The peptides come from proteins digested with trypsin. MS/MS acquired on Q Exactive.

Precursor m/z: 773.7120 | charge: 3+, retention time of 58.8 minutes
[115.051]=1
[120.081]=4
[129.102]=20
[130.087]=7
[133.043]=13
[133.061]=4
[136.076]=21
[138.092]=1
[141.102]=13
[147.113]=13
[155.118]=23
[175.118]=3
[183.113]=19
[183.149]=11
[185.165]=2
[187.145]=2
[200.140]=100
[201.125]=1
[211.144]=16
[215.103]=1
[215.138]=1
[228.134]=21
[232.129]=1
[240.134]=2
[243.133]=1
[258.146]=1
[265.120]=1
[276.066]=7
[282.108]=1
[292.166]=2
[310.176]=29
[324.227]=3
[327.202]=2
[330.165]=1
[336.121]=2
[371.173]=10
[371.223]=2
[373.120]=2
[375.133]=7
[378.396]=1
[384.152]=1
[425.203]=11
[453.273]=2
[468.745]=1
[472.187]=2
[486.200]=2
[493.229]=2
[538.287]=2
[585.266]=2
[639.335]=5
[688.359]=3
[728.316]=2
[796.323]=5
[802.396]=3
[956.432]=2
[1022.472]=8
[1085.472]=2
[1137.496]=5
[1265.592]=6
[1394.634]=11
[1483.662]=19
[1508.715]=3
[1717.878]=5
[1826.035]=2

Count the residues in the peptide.
Its length is 19 residues.

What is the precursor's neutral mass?
Using (m/z − 1.00728) × 3, the mass is 2318.114 Da.

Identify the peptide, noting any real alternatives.
NIVDC(+57.02)PLIEKDGYYTIDYK
Probability correct: 99%

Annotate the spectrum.
200.140 (a2) | 310.176 (y2) | 136.076 (imm Y) | 228.134 (b2) | 129.102 (y1-H2O) | 211.144 (internal-PL) | 147.113 (y1) | 133.043 (imm C(cam)) | 1394.634 (y11) | 425.203 (y3) | 183.149 (internal-PL-CO) | 371.173 (internal-C(+57.02)PL) | 375.133 (internal-VDC(+57.02)) | 130.087 (y1-NH3) | 276.066 (internal-DC(+57.02)) | 1265.592 (y10) | 639.335 (y5) | 1717.878 (y14) | 802.396 (y6) | 324.227 (internal-PLI) | 373.120 (internal-DC(+57.02)P) | 486.200 (internal-DC(+57.02)PL) | 187.145 (internal-TI-CO) | 336.121 (internal-DGY) | 240.134 (internal-EK-H2O) | 292.166 (y2-H2O) | 327.202 (b3) | 472.187 (internal-VDC(+57.02)P) | 453.273 (internal-PLIE) | 538.287 (y4) | 493.229 (internal-YTID) | 243.133 (internal-IE) | 265.120 (internal-YT) | 258.146 (internal-EK) | 215.138 (internal-TI) | 330.165 (internal-TID) | 215.103 (internal-VD)

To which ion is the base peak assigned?
m/z 200.140 corresponds to a2, i.e. the first 2 residues (NI), charge 1+, minus CO.

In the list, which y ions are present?
y1, y2, y3, y4, y5, y6, y10, y11 and y14.

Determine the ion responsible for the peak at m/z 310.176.
Ion: y2. m/z: 310.176. Corresponds to the last 2 residues (YK), charge 1+.

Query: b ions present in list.
b2 and b3.